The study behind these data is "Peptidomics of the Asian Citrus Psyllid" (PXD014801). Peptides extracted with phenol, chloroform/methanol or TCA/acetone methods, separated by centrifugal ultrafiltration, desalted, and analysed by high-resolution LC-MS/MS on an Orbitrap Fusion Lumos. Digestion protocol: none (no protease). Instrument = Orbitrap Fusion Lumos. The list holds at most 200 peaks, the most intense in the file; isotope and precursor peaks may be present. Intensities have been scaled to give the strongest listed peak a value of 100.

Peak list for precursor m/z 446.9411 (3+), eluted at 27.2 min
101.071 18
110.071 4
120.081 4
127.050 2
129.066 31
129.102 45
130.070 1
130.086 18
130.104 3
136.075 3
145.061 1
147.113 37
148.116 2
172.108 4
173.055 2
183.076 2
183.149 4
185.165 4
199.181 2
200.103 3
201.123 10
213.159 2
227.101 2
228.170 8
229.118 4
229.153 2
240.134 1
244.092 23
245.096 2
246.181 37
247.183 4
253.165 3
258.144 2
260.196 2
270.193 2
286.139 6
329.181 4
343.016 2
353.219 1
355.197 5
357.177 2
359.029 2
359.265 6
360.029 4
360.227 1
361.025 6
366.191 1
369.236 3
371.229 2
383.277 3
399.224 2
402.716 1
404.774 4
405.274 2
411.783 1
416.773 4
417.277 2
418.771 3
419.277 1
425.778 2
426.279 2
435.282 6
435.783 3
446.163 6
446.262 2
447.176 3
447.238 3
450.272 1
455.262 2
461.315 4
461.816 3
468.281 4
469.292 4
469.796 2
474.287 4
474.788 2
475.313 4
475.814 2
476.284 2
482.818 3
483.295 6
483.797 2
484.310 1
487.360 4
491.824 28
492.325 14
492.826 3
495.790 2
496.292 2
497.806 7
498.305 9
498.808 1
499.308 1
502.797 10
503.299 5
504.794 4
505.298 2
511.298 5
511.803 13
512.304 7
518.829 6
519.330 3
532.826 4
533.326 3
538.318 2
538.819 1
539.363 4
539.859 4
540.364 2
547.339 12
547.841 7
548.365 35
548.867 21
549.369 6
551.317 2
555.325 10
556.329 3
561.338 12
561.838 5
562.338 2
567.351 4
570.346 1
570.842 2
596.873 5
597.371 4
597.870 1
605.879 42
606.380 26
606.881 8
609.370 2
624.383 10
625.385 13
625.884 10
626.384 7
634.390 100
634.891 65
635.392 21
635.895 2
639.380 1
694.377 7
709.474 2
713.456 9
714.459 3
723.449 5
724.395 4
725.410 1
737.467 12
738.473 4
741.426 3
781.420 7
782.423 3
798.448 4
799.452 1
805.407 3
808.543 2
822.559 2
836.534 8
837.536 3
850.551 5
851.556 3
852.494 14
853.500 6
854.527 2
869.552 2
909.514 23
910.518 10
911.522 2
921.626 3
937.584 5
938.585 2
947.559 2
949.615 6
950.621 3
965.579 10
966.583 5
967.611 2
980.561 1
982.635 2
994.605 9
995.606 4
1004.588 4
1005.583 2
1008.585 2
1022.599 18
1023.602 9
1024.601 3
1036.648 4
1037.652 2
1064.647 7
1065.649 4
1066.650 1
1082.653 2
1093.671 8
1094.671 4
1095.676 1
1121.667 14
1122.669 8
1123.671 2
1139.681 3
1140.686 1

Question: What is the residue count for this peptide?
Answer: It contains 12 residues.

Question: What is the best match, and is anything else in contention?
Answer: AGDLLRPEKIVK 99%

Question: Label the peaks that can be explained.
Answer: 147.11 y1; 246.18 y2; 359.27 y3; 487.36 y4; 713.46 y6; 869.55 y7; 435.28 y7^2; 982.64 y8; 491.82 y8^2; 548.37 y9^2; 605.88 y10^2; 634.39 y11^2; 129.07 b2; 244.09 b3; 357.18 b4; 129.10 y1-18; 130.09 y1-17; 228.17 y2-18; 229.15 y2-17; 482.82 y8-18^2; 539.36 y9-18^2; 596.87 y10-18^2; 625.39 y11-18^2; 538.32 b10-18^2; 101.07 a2; 329.18 a4; 145.06 int. GD-28; 173.06 int. GD; 185.17 int. IV-28; 201.12 int. DL-28; 213.16 int. IV; 227.10 int. PE; 229.12 int. DL; 240.13 int. EK-18; 258.14 int. EK; 270.19 int. LR; 286.14 int. GDL; 353.22 int. EKI-18; 355.20 int. PEK; 371.23 int. EKI; 383.28 int. LLR; 399.22 int. GDLL; 468.28 int. PEKI; 498.31 int. DLLR; 511.30 int. RPEK; 567.35 int. PEKIV; 130.07 b2+i; 130.10 y1-18+i; 148.12 y1+i; 245.10 b3+i; 247.18 y2+i; 435.78 y7^2+i; 492.33 y8^2+i; 492.83 y8^2+2i; 499.31 int. DLLR+i; 538.82 b10-18^2+i; 548.87 y9^2+i; 549.37 y9^2+2i; 597.37 y10-18^2+i; 597.87 y10-18^2+2i; 606.38 y10^2+i; 606.88 y10^2+2i; 625.88 y11-18^2+i; 626.38 y11-18^2+2i; 634.89 y11^2+i; 635.39 y11^2+2i; 635.90 y11^2+3i; 714.46 y6+i

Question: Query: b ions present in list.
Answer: b2, b3 and b4.

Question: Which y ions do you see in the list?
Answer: y1, y2, y3, y4, y6, y7, y8, y9, y10 and y11.

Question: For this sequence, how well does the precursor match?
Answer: With a calculated m/z of 446.9416, the error comes to -1.2 ppm.

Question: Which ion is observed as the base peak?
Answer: The signal at m/z 634.390 is annotated y11^2: the last 11 residues (GDLLRPEKIVK), charge 2+.